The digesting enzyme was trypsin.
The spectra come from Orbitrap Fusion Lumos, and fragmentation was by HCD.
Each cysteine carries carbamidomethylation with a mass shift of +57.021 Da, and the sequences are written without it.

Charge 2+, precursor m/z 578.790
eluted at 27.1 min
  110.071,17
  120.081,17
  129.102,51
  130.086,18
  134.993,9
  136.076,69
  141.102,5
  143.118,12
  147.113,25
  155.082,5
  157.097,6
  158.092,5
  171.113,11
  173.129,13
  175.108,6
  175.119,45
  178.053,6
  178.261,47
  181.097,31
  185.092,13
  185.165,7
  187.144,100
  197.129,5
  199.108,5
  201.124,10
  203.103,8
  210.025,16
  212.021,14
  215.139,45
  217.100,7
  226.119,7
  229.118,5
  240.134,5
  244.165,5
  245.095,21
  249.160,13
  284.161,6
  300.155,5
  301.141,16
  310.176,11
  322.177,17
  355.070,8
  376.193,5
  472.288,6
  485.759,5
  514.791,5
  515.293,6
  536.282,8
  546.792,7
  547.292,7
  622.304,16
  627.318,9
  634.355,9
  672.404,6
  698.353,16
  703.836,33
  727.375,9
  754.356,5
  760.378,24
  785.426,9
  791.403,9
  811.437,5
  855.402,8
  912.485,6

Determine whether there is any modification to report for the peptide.
Yes, it bears oxidation on M1 and oxidation on M7.

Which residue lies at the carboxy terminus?
Lysine [K].

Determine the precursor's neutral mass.
Evaluating 2 × (m/z − 1.00728) gives 1155.565 Da.

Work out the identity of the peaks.
129.102 (y1-H2O+); 130.086 (y1-NH3+); 136.076 (immonium Y); 147.113 (y1+); 181.097 (b2-CH4SO+); 217.100 (a2+); 245.095 (b2+); 310.176 (y2+); 546.792 (parent-CH4SO++); 547.292 (parent-CH4SO++ iso1); 627.318 (y5+); 634.355 (y6-CH4SO+); 698.353 (y6+); 811.437 (y7+); 912.485 (y8+)

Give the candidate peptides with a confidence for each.
M[Oxidation]PTLAAM[Oxidation]VYK
P(correct): 0.99